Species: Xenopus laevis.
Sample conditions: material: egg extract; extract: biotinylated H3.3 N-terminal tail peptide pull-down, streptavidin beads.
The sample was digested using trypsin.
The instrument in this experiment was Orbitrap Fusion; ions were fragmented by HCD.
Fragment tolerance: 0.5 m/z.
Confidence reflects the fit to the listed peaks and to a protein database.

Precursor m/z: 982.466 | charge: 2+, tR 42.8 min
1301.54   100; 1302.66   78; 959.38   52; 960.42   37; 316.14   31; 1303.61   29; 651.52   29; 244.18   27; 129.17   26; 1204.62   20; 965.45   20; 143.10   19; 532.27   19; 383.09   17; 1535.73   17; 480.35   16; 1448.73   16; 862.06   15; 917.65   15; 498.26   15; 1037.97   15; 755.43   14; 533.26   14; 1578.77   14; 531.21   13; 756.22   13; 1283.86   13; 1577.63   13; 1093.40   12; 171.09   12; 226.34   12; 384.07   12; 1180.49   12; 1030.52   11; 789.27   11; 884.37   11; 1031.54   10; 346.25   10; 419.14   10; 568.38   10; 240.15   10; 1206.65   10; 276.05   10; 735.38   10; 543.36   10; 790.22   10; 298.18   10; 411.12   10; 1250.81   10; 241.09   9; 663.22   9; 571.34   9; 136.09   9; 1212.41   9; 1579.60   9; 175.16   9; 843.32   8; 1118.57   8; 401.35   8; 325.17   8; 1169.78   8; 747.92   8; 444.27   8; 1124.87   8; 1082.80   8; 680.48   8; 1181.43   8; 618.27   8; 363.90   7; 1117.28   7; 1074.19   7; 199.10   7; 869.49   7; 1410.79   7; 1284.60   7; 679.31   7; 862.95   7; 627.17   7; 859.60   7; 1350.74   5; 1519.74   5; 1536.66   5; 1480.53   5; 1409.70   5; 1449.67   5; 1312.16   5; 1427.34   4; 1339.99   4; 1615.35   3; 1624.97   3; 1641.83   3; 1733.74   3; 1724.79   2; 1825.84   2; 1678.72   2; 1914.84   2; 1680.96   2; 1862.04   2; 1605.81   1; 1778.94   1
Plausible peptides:
* EEGISFPSSAPQSTSNTPK - 0.99
PTMs: none | Matched intensity: 42% | Taxon: Xenopus laevis | Measured neutral mass: 1962.917 Da
Fragment matches: y1-H2O = 129.17, y2 = 244.18, b3-H2O = 298.18, b3 = 316.14, b4-H2O = 411.12, y9^2+ = 480.35, b5-H2O = 498.26, y13^2+ = 651.52, b6 = 663.22, y9 = 959.38, y9 isotope = 960.42, y10 = 1030.52, y12 = 1204.62, y13-NH3 = 1284.60, y13 = 1301.54, y13 isotope = 1302.66, y14 = 1448.73, y14 isotope = 1449.67, y15 = 1535.73, y15 isotope = 1536.66